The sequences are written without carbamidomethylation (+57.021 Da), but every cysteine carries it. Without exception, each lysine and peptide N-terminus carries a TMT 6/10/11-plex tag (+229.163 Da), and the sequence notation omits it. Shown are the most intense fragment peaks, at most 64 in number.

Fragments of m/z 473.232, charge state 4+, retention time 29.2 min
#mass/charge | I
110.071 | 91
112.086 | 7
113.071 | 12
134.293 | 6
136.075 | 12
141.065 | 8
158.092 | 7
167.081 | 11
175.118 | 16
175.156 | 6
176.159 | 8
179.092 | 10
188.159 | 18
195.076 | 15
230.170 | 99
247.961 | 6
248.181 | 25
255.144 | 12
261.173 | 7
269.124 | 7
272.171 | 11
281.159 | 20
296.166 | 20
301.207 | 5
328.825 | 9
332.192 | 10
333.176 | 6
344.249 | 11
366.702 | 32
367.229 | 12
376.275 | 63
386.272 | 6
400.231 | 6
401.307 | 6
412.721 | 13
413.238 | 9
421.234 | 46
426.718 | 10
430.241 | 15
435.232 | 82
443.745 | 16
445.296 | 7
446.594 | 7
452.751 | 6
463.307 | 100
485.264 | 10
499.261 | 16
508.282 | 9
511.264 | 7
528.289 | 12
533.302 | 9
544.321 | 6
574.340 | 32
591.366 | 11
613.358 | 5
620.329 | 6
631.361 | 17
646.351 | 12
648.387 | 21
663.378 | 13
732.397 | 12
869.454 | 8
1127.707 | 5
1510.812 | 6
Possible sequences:
1. RYNS[Phospho]HQM[Oxidation]GQSK (confidence 99%)
Modifications: phosphorylation on S4 and oxidation on M7
Elemental formula: C70[13C]8H127N22[15N]2O26PS
Bonds covered: 6 of 10
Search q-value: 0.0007
Protein: F-box only protein 38 (FBXO38, Q6PIJ6)
Location: 651-661
Protein's organism: Homo sapiens
Neutral mass: 1888.899 Da
Order not fixed by the main ion series: Y2-N3, S4-M7
Matched peaks:
| m/z | ion |
|---|---|
| 376.275 | y1 +K |
| 463.307 | y2 +S |
| 591.366 | y3 +Q |
| 648.387 | y4 +G |
| 386.272 | b1 +R |
| 663.378 | b3 +YN |
| 332.192 | b3²⁺ |
| 445.296 | y2-H2O |
| 574.340 | y3-NH3 |
| 631.361 | y4-NH3 |
| 646.351 | b3-NH3 |
| 732.397 | b4-H3PO4 |
| 366.702 | b4-H3PO4²⁺ |
| 869.454 | b5-H3PO4 |
| 435.232 | b5-H3PO4²⁺ |
| 499.261 | b6-H3PO4²⁺ |
| 110.071 | Imm-H |
| 112.086 | Imm-R-NH3 |
| 136.075 | Imm-Y |
| 230.170 | whole tag |

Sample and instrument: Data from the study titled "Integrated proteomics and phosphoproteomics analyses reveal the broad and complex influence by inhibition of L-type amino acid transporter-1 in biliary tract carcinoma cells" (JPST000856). Material from Homo sapiens was analysed. The sample: strain: KKU-100; material: biliary tract cancer cells; extract: IMAC phosphopeptide enrichment. Proteolytic enzyme: trypsin. Spectrometer: Q Exactive.